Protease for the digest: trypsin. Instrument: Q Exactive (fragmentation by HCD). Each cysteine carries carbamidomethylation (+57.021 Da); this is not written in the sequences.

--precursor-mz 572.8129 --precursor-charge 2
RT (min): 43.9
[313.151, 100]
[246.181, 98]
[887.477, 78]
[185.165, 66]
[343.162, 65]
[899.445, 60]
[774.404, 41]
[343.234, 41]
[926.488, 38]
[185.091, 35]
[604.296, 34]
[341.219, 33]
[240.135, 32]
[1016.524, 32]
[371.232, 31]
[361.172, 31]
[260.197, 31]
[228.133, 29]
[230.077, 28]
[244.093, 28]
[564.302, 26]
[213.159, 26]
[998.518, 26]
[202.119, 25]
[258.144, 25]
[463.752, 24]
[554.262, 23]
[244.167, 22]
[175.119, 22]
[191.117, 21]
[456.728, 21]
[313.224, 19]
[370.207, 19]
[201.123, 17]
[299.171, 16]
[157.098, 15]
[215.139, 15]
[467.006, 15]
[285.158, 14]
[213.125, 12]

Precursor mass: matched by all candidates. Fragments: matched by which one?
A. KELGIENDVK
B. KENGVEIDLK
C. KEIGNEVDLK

A

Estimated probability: 99%
Labelled peaks: y2 = 246.18, y5 = 604.30, y7 = 774.40, y8 = 887.48, y9 = 1016.52, b2 = 258.14, b3 = 371.23, b8 = 899.45, b9 = 998.52, b2-H2O = 240.14, a3 = 343.23, precursor-NH3++ = 564.30